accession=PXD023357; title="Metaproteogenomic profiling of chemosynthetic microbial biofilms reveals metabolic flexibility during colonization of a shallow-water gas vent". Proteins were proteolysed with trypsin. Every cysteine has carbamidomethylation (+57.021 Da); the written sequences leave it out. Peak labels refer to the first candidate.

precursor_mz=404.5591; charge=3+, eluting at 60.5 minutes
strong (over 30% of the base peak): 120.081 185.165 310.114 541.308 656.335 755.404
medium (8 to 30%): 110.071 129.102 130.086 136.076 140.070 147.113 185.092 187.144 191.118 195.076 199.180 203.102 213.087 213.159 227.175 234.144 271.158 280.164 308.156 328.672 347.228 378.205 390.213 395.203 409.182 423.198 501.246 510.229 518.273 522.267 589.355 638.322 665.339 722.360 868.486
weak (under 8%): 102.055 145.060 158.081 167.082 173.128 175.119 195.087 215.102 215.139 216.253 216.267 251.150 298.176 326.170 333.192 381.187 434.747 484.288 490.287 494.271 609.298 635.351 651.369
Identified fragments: y1 +K (147.113), y2 +S (234.144), y3 +I (347.228), y4 +H (484.288), y5 +G (541.308), y5²⁺ (271.158), y6 +D (656.335), y6²⁺ (328.672), y7 +V (755.404), y7²⁺ (378.205), y8 +L (868.486), y8²⁺ (434.747), y1-H2O (129.102), y1-NH3 (130.086), y6-H2O (638.322), b2-H2O (213.087), b3-H2O (326.170), a1 (102.055), a2 (203.102), int. DGH (310.114), int. GHIS (395.203), int. VDGH (409.182), int. DGHI (423.198), H immonium (110.071)
Candidate sequences:
1. ETILVDGHISK (confidence 99%)
Modifications: none; Molecular formula: C53H90N14O18; Monoisotopic mass: 1210.6558 Da; Precursor mass error: -0.2 ppm; Share of listed intensity explained: 48%; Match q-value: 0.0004; Measured neutral mass: 1210.655 Da; Stretches of unproven order: E1-I3